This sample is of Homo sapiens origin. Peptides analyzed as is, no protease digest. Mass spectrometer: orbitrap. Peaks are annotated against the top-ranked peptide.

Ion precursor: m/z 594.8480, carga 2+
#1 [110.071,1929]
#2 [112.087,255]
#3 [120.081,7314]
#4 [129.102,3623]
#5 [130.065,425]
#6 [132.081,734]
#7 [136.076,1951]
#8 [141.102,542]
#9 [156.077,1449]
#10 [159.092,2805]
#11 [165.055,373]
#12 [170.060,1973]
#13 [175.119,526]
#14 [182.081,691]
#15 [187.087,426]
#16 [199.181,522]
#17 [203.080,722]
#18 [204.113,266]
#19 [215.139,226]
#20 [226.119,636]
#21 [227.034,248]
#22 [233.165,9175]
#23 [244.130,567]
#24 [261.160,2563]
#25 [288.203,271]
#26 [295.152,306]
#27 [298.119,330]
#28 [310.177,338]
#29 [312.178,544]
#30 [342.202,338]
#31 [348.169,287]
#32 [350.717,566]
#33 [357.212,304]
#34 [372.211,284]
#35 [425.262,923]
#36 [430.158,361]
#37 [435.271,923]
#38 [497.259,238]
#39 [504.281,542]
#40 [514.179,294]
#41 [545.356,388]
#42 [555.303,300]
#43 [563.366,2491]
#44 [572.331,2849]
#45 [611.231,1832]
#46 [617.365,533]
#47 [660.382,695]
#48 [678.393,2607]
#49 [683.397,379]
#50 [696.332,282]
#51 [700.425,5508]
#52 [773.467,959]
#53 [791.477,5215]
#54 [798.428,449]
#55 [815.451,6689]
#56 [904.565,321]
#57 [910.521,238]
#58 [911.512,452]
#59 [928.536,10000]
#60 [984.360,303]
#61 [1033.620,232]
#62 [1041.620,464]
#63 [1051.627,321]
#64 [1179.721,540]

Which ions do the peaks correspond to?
{"110.071": "immonium H", "112.087": "immonium R-NH3", "120.081": "immonium F", "156.077": "y1", "233.165": "a2", "244.130": "int. DK", "261.160": "b2", "295.152": "y2-NH3", "312.178": "y2", "342.202": "y5-NH3++", "350.717": "y5++", "357.212": "int. LDK", "425.262": "y3", "504.281": "int. LDKF", "545.356": "int. KFLR", "555.303": "y4-NH3", "572.331": "y4", "617.365": "b5", "683.397": "y5-NH3", "700.425": "y5", "798.428": "y6-NH3", "815.451": "y6", "910.521": "y7-H2O", "911.512": "y7-NH3", "928.536": "y7", "1033.620": "b8", "1041.620": "y8"}

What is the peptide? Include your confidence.
FILDKFLRH
Match confidence: firm
Alternative assignments: -

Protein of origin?
Cytochrome P450 1B1 (CYP1B1, Q16678), residues 271 to 279.

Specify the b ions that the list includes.
b2, b5 and b8.

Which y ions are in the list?
y1, y2, y3, y4, y5, y6, y7 and y8.

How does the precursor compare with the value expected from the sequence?
From the calculated m/z, 594.8480, an error of -0.1 ppm follows.